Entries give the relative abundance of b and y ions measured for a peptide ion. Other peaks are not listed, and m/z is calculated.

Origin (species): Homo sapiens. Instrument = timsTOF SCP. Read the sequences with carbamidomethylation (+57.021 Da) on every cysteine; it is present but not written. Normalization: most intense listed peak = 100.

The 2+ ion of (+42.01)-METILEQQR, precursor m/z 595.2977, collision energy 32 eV
303.101	25	b2
303.178	18	y2
404.149	18	b3
431.236	21	y3
517.233	9	b4
560.279	41	y4
630.317	19	b5
673.363	100	y5
786.447	39	y6
887.495	20	y7
1016.537	14	y8

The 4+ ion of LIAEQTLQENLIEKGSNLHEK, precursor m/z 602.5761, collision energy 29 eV
227.175	38	b2
276.155	69	y2
298.213	72	b3
413.214	73	y3
427.255	6	b4
456.749	39	y8(2+)
521.270	6	y9(2+)
526.298	6	y4
555.314	100	b5
577.812	78	y10(2+)
634.354	50	y11(2+)
640.341	64	y5
656.361	54	b6
691.375	57	y12(2+)
727.373	42	y6
755.897	34	y13(2+)
769.445	33	b7
784.395	29	y7
819.926	44	y14(2+)
876.468	44	y15(2+)
912.490	31	y8
1041.532	14	y9
1154.616	24	y10

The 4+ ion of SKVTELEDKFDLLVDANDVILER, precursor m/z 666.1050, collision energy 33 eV
416.250	12	b4
417.246	29	y3
530.330	100	y4
545.293	51	b5
629.398	21	y5
646.822	24	b11(2+)
658.377	15	b6
703.364	23	b12(2+)
744.425	11	y6
759.906	36	b13(2+)
787.420	26	b7
858.468	19	y7
866.954	33	b15(2+)
902.447	24	b8

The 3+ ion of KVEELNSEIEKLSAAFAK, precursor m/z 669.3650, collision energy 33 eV
365.218	64	y3
418.255	59	y8(2+)
482.777	84	y9(2+)
486.256	52	b4
539.319	85	y10(2+)
594.325	44	y6
603.840	55	y11(2+)
647.356	52	y12(2+)
704.378	10	y13(2+)
707.409	66	y7
713.383	88	b6
760.920	100	y14(2+)
800.415	71	b7
835.504	55	y8
889.962	56	y16(2+)
929.457	19	b8
930.491	22	b17(2+)
939.496	69	y17(2+)
964.546	41	y9
1206.673	34	y11